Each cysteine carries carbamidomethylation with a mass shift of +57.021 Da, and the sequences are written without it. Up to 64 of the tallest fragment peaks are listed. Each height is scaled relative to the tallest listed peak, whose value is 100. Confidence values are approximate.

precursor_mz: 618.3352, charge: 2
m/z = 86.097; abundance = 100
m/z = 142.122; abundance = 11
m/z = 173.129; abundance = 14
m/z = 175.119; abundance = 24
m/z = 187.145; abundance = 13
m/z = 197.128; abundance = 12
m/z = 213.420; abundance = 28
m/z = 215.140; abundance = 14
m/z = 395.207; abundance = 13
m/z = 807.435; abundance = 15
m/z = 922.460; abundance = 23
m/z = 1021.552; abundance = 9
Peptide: LTVDGELIGYR
Match confidence: near certain
Other contenders: -
Modified residues: none; Elemental formula: C55H90N14O18; Monoisotopic mass: 1234.6558 Da; Error: +0.1 ppm; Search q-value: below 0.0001; Order not shown by the fragments: L1-T2, G5-I8, G9-Y10
Peak labels: 86.097 imm L/I; 175.119 y1; 187.145 a2; 197.128 b2-H2O; 215.140 b2; 395.207 y3; 807.435 y7; 922.460 y8; 1021.552 y9

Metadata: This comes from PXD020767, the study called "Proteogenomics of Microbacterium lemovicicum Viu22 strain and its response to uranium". Species of origin: Microbacterium sp. LEw-1055. Sample details: strain: Viu22. The protease used was trypsin. The instrument was Q Exactive HF.